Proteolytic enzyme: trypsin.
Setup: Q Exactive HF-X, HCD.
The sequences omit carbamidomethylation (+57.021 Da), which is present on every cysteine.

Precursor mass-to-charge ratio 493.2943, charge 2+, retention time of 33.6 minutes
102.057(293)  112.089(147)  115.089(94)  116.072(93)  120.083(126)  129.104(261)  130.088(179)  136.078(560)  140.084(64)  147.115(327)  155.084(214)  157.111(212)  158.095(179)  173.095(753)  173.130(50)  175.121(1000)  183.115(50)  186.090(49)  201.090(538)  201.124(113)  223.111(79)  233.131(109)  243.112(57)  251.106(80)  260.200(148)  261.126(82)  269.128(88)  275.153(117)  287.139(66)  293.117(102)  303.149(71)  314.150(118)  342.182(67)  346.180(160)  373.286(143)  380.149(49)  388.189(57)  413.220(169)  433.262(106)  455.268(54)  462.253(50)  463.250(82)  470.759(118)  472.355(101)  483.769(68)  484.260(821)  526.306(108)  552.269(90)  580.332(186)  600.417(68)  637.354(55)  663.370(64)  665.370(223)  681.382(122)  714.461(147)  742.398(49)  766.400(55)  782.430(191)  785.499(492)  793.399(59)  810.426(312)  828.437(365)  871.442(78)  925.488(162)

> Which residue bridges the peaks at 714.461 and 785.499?
A gap of 71.038 fits alanine (A), residue mass 71.037.

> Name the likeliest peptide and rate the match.
1. AEANQVIIK 99%

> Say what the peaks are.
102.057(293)[immonium E]  112.089(147)[?]  115.089(94)[?]  116.072(93)[?]  120.083(126)[?]  129.104(261)[y(1)-H2O]  130.088(179)[y(1)-NH3]  136.078(560)[?]  140.084(64)[?]  147.115(327)[y(1)]  155.084(214)[?]  157.111(212)[?]  158.095(179)[?]  173.095(753)[a(2)]  173.130(50)[?]  175.121(1000)[?]  183.115(50)[?]  186.090(49)[?]  201.090(538)[b(2)]  201.124(113)[?]  223.111(79)[?]  233.131(109)[?]  243.112(57)[?]  251.106(80)[?]  260.200(148)[y(2)]  261.126(82)[?]  269.128(88)[?]  275.153(117)[?]  287.139(66)[?]  293.117(102)[?]  303.149(71)[?]  314.150(118)[ANQ internal]  342.182(67)[NQV internal]  346.180(160)[?]  373.286(143)[y(3)]  380.149(49)[?]  388.189(57)[?]  413.220(169)[ANQV internal]  433.262(106)[?]  455.268(54)[NQVI internal]  462.253(50)[?]  463.250(82)[?]  470.759(118)[?]  472.355(101)[y(4)]  483.769(68)[?]  484.260(821)[?]  526.306(108)[?]  552.269(90)[?]  580.332(186)[?]  600.417(68)[y(5)]  637.354(55)[?]  663.370(64)[?]  665.370(223)[?]  681.382(122)[?]  714.461(147)[y(6)]  742.398(49)[?]  766.400(55)[?]  782.430(191)[?]  785.499(492)[y(7)]  793.399(59)[?]  810.426(312)[?]  828.437(365)[?]  871.442(78)[?]  925.488(162)[?]
Probably mixed in: RYIFTER (2+, m/z 492.77): y(1) 175.121, b(3) 433.262, b(4) 580.332, y(5) 665.370, b(5) 681.382, b(6) 810.426, y(6) 828.437